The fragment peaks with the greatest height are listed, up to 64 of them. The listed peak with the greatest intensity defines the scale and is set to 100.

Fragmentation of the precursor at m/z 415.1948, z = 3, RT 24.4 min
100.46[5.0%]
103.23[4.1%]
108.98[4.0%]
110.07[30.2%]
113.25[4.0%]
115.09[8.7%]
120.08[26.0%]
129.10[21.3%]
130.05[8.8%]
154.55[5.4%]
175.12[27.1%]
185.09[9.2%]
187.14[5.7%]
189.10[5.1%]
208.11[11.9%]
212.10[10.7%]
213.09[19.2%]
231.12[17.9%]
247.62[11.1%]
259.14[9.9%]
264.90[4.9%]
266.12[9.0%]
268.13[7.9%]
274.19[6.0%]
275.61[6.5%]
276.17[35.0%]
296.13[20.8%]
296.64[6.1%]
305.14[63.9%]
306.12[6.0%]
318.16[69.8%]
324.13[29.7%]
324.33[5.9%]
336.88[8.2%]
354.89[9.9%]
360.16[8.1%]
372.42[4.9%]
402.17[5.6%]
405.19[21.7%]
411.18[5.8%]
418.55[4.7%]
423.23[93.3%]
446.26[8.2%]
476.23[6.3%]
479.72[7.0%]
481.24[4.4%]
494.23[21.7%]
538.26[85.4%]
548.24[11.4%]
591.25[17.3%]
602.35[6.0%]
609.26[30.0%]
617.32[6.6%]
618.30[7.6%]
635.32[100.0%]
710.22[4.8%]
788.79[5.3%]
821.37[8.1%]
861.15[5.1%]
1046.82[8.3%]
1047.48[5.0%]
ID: (+42.01)-DKHADPDFTR (99%)
Modified residues: acetylation on the N-terminus
Elemental formula: C53H78N16O19
Calculated mass: 1242.5629 Da
Mass error: -0.3 ppm
Source protein: Inter-alpha-trypsin inhibitor heavy chain H2 (ITIH2, P19823)
Species: Homo sapiens
Annotation: 175.12 y1 +R | 276.17 y2 +T | 423.23 y3 +F | 538.26 y4 +D | 635.32 y5 +P | 318.16 y5 2+ | 479.72 y8 2+ +HAD | 212.10 b3 2+ +(+42.01)-DKH | 494.23 b4 +A | 247.62 b4 2+ | 609.26 b5 +D | 305.14 b5 2+ | 259.14 y2-NH3 | 268.13 b2-H2O | 405.19 b3-H2O | 476.23 b4-H2O | 591.25 b5-H2O | 296.13 b5-H2O 2+ | 402.17 b7-H2O 2+ | 130.05 a1 | 185.09 int. DP-CO | 213.09 int. DP | 324.13 int. HAD | 360.16 int. PDF | 110.07 imm. H | 120.08 imm. F

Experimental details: The sample is from Homo sapiens. The peptides come from proteins digested with trypsin. Note that fragmentation was by HCD.